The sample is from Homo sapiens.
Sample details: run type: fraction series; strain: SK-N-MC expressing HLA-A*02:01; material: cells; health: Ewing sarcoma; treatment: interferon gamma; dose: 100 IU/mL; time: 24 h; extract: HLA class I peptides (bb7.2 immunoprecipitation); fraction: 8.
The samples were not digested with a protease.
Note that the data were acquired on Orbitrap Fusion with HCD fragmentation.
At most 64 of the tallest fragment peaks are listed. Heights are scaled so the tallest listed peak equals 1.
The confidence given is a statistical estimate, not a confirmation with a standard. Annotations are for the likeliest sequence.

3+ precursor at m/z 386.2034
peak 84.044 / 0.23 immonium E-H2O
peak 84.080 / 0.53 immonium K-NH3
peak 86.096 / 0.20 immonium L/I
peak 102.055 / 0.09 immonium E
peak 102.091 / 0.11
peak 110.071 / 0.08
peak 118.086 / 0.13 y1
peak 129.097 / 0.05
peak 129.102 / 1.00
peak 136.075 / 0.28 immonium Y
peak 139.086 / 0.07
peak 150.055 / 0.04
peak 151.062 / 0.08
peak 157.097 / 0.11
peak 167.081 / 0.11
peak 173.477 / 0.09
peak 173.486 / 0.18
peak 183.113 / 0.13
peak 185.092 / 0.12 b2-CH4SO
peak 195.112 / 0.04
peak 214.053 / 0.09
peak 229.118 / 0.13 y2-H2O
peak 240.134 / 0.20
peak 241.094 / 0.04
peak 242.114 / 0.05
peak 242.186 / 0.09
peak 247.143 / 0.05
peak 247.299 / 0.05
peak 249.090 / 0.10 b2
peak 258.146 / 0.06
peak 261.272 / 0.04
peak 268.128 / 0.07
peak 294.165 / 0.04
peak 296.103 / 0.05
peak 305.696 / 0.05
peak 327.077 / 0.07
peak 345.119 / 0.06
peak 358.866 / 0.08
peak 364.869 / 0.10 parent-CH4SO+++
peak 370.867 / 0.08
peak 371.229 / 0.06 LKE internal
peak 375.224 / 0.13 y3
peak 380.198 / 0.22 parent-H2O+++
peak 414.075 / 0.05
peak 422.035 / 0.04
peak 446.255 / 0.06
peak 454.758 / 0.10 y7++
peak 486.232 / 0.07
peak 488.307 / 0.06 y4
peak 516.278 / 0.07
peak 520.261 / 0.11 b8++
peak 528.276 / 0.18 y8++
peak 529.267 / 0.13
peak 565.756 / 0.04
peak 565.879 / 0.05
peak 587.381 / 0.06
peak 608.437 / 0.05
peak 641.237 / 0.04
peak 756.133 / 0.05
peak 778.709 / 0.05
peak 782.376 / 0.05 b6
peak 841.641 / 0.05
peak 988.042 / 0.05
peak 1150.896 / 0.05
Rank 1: TM[Oxidation]EKYLKEV (prob. 0.98)
PTMs: oxidation on M2; Chemical formula: C51H85N11O17S; Precursor error: +3.3 ppm; Intensity explained: 40%; Protein match: Choline kinase alpha (CHKA, P35790); Protein's organism: Homo sapiens; Observed mass: 1155.588 Da; Residues the ladder does not order: E3-Y5, K7-E8